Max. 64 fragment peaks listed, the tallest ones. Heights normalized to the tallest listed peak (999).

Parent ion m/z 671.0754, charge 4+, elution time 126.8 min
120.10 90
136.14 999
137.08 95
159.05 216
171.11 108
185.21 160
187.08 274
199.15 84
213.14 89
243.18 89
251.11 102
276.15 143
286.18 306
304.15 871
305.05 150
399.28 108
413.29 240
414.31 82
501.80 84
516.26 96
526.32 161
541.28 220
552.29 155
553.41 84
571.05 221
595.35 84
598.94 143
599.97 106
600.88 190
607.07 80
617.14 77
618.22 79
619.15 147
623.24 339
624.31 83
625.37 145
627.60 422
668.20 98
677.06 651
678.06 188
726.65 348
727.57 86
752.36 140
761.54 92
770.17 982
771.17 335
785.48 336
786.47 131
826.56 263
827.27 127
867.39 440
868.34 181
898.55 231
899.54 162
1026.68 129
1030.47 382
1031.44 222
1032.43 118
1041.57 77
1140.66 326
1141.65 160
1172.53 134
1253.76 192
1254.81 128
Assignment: RM[+15.9949]PC[+47.9847]AEDYLSVVLNQLC[+57.0215]VLHEK
How sure: 85%
PTMs: oxidation on M2, trioxidation on C4 and carbamidomethylation on C17
Precursor error: +2.5 ppm
Matched intensity: 70%
Cleavages seen: 17 of 21
Species: Homo sapiens
Observed mass: 2680.272 Da
Order not fixed by the main ion series: R1-M2, P3-C4, H20-K22
Assignments: 136.14 = imm(Y), 276.15 = y2 or a2, 286.18 = b2-18, 304.15 = b2, 413.29 = y3, 414.31 = y3 iso1, 526.32 = y4, 552.29 = b4, 571.05 = y9^2, 595.35 = a5, 623.24 = b5, 624.31 = b5 iso1, 625.37 = y5, 627.60 = y10^2, 677.06 = y11^2, 726.65 = y12^2, 752.36 = b6, 770.17 = y13^2, 785.48 = y6, 786.47 = y6 iso1, 826.56 = y14^2, 867.39 = b7, 868.34 = b7 iso1, 898.55 = y7, 899.54 = y7 iso1, 1026.68 = y8, 1030.47 = b8, 1031.44 = b8 iso1, 1140.66 = y9, 1141.65 = y9 iso1, 1253.76 = y10, 1254.81 = y10 iso1

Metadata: The sample was taken from Homo sapiens. Sample details: material: neuron-derived exosomes from blood plasma; clinical group: Parkinson disease; extract: L1CAM immunocapture, S-trap tryptic digest. The protease used was trypsin. The fragmentation method was HCD, and the measurements were made on Orbitrap Fusion. Fragments were measured at unit resolution, so match them within 0.5 m/z.